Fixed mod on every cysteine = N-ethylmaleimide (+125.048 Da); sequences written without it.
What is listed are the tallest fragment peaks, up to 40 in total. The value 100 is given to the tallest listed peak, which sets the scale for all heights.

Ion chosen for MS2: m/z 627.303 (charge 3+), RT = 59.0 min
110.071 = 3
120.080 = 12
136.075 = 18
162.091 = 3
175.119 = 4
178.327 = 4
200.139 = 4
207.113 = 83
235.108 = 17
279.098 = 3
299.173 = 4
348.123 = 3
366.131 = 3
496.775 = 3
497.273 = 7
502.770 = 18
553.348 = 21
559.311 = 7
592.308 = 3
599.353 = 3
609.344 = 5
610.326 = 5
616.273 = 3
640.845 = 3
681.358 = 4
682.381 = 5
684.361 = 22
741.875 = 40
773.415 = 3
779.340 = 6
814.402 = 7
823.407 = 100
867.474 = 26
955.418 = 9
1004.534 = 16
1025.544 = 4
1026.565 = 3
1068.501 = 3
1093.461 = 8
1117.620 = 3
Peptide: SFYN[Deamidated]SYIHGQEPPLAR
Est. probability: 0.99
Competing matches: none
Modified residues: deamidation on N4
Formula: C86H122N22O26
Share of listed intensity explained: 82%
Bonds covered: 9 of 15
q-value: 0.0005
Observed mass: 1878.887 Da
Annotation: [(823.407, "y14^2"), (207.113, "a2"), (741.875, "y13^2"), (867.474, "y8"), (684.361, "y12^2"), (553.348, "y5"), (136.075, "imm Y"), (502.770, "y9^2"), (235.108, "b2"), (1004.534, "y9"), (120.080, "imm F"), (814.402, "y14-H2O^2"), (559.311, "y10^2"), (175.119, "y1"), (110.071, "imm H"), (1117.620, "y10"), (366.131, "int YN[Deamidated]S"), (640.845, "y11^2"), (279.098, "int YN[Deamidated]"), (348.123, "int YN[Deamidated]S-H2O")]

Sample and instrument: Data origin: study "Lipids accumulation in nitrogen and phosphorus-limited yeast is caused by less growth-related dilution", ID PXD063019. Organisms in this study: Yarrowia lipolytica and Rhodotorula toruloides. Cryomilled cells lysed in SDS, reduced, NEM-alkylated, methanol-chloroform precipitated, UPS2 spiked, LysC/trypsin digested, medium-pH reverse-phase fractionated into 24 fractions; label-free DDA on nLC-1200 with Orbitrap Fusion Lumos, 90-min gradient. Conditions of this sample: strain: IFO0880; material: cells; method: label-free data-dependent acquisition, Orbitrap Fusion Lumos. Digestion was done with trypsin. These are HCD spectra.